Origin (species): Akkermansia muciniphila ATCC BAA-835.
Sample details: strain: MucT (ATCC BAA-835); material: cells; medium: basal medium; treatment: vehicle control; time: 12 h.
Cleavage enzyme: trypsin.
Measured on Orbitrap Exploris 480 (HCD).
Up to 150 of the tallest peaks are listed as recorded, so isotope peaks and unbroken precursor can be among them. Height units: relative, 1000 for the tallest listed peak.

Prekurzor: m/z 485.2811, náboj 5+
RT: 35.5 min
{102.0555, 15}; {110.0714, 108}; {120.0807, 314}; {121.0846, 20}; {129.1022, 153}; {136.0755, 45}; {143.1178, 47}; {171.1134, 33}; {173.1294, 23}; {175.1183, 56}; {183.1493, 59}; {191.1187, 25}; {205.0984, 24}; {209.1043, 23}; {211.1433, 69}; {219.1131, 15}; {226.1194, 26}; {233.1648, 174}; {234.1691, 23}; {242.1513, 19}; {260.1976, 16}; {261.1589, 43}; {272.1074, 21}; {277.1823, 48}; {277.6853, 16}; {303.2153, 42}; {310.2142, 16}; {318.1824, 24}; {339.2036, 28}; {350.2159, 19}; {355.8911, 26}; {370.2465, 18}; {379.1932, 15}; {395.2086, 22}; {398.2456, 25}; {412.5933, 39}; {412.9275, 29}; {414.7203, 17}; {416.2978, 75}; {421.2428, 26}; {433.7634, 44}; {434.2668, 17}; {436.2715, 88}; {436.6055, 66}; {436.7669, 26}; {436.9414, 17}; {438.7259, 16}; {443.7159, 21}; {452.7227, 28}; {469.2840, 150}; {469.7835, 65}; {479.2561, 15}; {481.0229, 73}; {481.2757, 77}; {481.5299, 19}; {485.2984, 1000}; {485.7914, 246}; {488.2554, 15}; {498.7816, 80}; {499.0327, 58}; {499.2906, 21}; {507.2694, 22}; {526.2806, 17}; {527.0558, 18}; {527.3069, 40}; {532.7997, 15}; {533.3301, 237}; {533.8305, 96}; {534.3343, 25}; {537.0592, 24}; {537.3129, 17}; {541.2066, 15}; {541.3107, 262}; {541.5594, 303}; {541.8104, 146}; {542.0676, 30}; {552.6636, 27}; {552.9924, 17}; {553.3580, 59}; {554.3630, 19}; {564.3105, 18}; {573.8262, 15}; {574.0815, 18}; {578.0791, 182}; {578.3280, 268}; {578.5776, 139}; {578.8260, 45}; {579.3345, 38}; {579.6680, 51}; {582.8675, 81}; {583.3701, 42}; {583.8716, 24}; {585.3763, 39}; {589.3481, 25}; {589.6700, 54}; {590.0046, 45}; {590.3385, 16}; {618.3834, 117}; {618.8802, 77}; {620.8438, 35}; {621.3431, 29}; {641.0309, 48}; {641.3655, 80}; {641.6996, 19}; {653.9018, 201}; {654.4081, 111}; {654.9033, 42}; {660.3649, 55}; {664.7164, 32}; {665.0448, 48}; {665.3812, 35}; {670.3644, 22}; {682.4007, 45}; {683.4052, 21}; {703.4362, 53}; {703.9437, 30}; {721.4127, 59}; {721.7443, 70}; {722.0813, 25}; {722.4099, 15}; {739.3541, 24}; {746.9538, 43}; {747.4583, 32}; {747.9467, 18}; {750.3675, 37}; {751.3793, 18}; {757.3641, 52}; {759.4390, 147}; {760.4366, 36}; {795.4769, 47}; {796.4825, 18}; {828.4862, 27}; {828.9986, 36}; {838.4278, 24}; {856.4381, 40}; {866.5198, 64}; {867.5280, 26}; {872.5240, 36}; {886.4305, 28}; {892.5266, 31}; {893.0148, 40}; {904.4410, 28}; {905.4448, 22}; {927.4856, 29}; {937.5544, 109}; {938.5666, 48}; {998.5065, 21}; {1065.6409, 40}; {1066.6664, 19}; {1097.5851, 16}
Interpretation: IFGLAHQYSVAAVKAALEHIKR - secure, 99%
Formula: C112H180N32O28 | Theoretical neutral mass: 2421.3645 Da | Precursor error: +1.9 ppm | Matched intensity: 44% | Bonds covered: 20 of 21 | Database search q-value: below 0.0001 | Neutral mass: 2421.369 Da | Order taken from the database: I1-F2
Annotation: Imm-E 102.0555 | Imm-H 110.0714 | Imm-F 120.0807 | Imm-F iso1 121.0846 | Imm-Y 136.0755 | GL-CO internal 143.1178 | GL internal 171.1134 | y1 175.1183 | FG internal 205.0984 | AH internal 209.1043 | a2 233.1648 | a2 iso1 234.1691 | GLA internal 242.1513 | b2 261.1589 | y4²⁺ 277.1823 | y4²⁺ iso1 277.6853 | y2 303.2153 | b3 318.1824 | y9³⁺ 355.8911 | AAVK internal 370.2465 | y6²⁺ 398.2456 | y11³⁺ 412.5933 | y11³⁺ iso1 412.9275 | y3 416.2978 | y7²⁺ 433.7634 | y7²⁺ iso1 434.2668 | y12³⁺ 436.2715 | y12³⁺ iso1 436.6055 | y12³⁺ iso2 436.9414 | y8²⁺ 469.2840 | y8²⁺ iso1 469.7835 | y9²⁺ 533.3301 | y9²⁺ iso1 533.8305 | y9²⁺ iso2 534.3343 | y15³⁺ 552.6636 | y4 553.3580 | y4 iso1 554.3630 | y10²⁺ 582.8675 | y10²⁺ iso1 583.3701 | y10²⁺ iso2 583.8716 | y11²⁺ 618.3834 | y11²⁺ iso1 618.8802 | y17³⁺ 641.0309 | y17³⁺ iso1 641.3655 | y17³⁺ iso2 641.6996 | y12²⁺ 653.9018 | y12²⁺ iso1 654.4081 | y18³⁺ 664.7164 | y18³⁺ iso1 665.0448 | y18³⁺ iso2 665.3812 | b13-H2O²⁺ 670.3644 | y5 682.4007 | y5 iso1 683.4052 | y13²⁺ 703.4362 | y13²⁺ iso1 703.9437 | y20³⁺ 721.4127 | y20³⁺ iso1 721.7443 | y20³⁺ iso2 722.0813 | y20³⁺ iso3 722.4099 | y14²⁺ 746.9538 | y14²⁺ iso1 747.4583 | y6 795.4769 | y6 iso1 796.4825 | y15²⁺ 828.4862 | y7 866.5198 | y7 iso1 867.5280 | y16²⁺ 892.5266 | y8 937.5544 | y9 1065.6409